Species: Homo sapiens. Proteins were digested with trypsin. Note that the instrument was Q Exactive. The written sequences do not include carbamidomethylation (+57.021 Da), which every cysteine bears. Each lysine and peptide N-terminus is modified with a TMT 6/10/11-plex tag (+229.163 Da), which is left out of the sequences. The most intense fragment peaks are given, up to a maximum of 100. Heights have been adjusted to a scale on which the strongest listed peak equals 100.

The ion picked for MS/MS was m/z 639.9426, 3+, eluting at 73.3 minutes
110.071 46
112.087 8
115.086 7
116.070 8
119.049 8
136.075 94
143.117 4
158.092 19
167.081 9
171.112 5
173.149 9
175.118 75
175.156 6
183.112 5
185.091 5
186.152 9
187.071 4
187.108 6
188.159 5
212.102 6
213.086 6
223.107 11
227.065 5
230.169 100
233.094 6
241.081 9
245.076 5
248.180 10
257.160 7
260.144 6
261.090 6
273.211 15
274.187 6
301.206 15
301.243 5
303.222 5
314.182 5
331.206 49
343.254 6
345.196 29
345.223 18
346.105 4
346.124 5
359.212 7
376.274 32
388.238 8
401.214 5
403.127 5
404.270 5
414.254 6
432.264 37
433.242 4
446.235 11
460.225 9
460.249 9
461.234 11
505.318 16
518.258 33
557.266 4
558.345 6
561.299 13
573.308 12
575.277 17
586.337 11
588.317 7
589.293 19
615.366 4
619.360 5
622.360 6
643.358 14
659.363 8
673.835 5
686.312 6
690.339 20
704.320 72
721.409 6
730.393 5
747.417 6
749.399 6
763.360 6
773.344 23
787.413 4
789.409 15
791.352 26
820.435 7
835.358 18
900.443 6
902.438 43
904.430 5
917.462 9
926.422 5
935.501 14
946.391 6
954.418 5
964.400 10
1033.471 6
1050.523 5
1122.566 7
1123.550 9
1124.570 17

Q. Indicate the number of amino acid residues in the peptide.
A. Number of residues: 15.

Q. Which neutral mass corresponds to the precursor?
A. 1916.806 Da = 3 × (m/z − 1.00728).

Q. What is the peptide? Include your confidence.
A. ACGADSYEMEEDGVR (99%)

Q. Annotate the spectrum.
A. 175.12 y_1, 274.19 y_2, 331.21 y_3, 446.24 y_4, 575.28 y_5, 835.36 y_7, 964.40 y_8, 301.21 b_1, 461.23 b_2, 518.26 b_3, 589.29 b_4, 704.32 b_5, 791.35 b_6, 954.42 b_7, 158.09 y_1-NH3, 257.16 y_2-NH3, 314.18 y_3-NH3, 557.27 y_5-H2O, 946.39 y_8-H2O, 686.31 b_5-H2O, 773.34 b_6-H2O, 273.21 a_1, 433.24 a_2, 561.30 a_4, 763.36 a_6, 926.42 a_7, 187.07 int. AD, 227.07 int. ED-H2O, 233.09 int. EM-CO, 245.08 int. ED, 261.09 int. EM, 112.09 imm. R-NH3, 136.08 imm. Y, 230.17 intact tag

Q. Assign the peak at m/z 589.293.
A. For m/z 589.293, the assignment is b_4: the first 4 residues (ACGA), charge 1+.

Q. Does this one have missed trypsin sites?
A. No.

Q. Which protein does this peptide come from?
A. Epidermal growth factor receptor (EGFR, P00533), residues 310 to 324.